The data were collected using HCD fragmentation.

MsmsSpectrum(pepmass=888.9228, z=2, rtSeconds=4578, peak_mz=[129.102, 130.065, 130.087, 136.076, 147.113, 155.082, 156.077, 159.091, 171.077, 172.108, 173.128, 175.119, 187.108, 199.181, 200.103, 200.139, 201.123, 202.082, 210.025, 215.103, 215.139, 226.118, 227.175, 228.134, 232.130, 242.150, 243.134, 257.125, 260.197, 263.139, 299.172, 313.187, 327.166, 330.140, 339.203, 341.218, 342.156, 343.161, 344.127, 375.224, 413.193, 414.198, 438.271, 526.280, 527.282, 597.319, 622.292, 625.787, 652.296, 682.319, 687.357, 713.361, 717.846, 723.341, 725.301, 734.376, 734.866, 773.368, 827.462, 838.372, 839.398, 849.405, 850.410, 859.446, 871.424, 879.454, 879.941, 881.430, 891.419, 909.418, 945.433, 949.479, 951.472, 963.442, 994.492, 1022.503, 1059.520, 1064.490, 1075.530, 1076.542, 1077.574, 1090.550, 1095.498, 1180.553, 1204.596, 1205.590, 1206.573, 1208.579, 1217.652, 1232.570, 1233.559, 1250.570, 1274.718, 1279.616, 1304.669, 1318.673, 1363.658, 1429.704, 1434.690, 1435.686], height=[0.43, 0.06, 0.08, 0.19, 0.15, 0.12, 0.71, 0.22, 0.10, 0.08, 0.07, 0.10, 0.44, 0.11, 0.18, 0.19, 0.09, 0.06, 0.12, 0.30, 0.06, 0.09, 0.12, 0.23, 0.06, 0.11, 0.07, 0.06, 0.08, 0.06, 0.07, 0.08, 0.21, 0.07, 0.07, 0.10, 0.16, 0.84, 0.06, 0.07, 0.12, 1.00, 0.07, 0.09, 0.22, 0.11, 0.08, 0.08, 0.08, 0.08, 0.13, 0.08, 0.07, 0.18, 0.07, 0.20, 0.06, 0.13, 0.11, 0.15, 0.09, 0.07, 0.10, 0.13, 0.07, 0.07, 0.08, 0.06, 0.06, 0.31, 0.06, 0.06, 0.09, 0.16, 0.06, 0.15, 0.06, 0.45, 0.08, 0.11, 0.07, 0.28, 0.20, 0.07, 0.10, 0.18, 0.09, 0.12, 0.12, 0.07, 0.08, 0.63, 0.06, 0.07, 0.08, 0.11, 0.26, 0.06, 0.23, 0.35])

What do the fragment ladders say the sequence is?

Precursor neutral mass is 1775.831 Da (m/z 888.9228, charge state 2+).

In the y series, reading runs from the C-terminus and begins at water plus a proton (19.018):
y1 156.077: +137.059 = H
y2 342.156: +186.079 = W
y3 413.193: +71.037 = A
y4 526.280: +113.087 = L/I
y5 597.319: +71.039 = A
y6 734.376: +137.057 = H
y7 849.405: +115.029 = D
y8 963.442: +114.037 = N
y9 1064.490: +101.048 = T
y10 1250.570: +186.080 = W
y11 1363.658: +113.088 = L/I
y12 1434.690: +71.032 = A
Going from the last y ion to the whole peptide (MH+): 342.15 = a gap of unknown composition

b ladder, read from the N-terminal end, beginning with a proton (1.007):
b2 215.103: +214.096 = a gap, perhaps D + V
b3 343.161: +128.058 = Q
b4 414.198: +71.037 = A
b5 527.282: +113.084 = L/I
b6 713.361: +186.079 = W
b? 1435.686: +722.325 = a gap of unknown composition
From the end of the b ladder to the whole peptide (MH+, less water): 323.14 = a gap, perhaps H + W

Putting the steps together: <214.096>QALWTNDHALAWH. This is not a full sequence. L is written for L/I.

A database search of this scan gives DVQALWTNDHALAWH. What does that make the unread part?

The gap of 214.096 is DV, calculated 214.095.
The whole peptide comes to 1775.838 Da, against 1775.831 measured.

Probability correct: 99%
Annotation:
b(4)+ 414.198
b(3)+ 343.161
y(1)+ 156.077
y(10)+ 1250.570
y(9)+ 1064.490
a(2)+ 187.108
b(13)+ 1435.686
b(2)+ 215.103
y(11)+ 1363.658
y(12)+ 1434.690
int. VQ 228.134
b(5)+ 527.282
imm(W) 159.091
y(6)+ 734.376
int. VQ-CO 200.139
int. QA 200.103
y(2)+ 342.156
y(8)+ 963.442
y(13)-NH3++ 773.368
y(3)+ 413.193
y(5)+ 597.319
y(4)+ 526.280
int. QAL 313.187
y(10)++ 625.787
b(6)+ 713.361
b(11)-H2O+ 1233.559
int. QA-CO 172.108
y(10)-H2O+ 1232.570
y(12)++ 717.846
int. VQA 299.172
y(7)+ 849.405
y(8)-H2O+ 945.433